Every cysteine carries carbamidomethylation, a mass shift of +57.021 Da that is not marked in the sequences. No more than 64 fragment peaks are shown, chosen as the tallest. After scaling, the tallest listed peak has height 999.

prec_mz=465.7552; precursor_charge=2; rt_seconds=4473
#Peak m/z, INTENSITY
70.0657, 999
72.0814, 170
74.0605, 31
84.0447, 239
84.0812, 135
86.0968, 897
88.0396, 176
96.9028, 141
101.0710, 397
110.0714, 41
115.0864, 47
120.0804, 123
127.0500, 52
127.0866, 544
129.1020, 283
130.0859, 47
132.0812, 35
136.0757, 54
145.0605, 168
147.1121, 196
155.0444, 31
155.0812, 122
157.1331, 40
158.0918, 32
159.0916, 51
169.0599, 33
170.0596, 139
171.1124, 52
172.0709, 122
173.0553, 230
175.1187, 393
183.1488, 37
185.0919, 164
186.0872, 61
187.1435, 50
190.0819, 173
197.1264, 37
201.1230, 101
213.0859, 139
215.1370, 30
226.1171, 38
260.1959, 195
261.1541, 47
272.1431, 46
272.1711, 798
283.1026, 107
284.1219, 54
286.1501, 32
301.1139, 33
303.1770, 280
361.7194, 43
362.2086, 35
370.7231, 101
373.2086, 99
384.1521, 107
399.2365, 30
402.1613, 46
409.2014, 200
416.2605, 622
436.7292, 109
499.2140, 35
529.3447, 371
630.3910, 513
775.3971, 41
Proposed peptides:
- DGQTLLQR, probability 99%
Formula: C38H67N13O14 | Mass error: +3.0 ppm | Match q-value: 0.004 | Measured neutral mass: 929.496 Da | Cleavage: one end was not made by the enzyme | Order taken from the database: D1-G2
Peak labels:
ion	m/z
imm T	74.06
imm Q-NH3	84.04
imm L/I	86.10
a1	88.04
imm Q	101.07
a2	145.06
b2-H2O	155.04
y1-NH3	158.09
b2	173.06
y1	175.12
b3-H2O	283.10
y2-NH3	286.15
b3	301.11
y2	303.18
y6-H2O++	370.72
b4-H2O	384.15
y3-NH3	399.24
b4	402.16
y3	416.26
y4	529.34
y5	630.39

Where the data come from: Species sampled: Phormidium sp. OSCR. Digestion was done with trypsin. The instrument was Q Exactive, and the fragmentation method was HCD.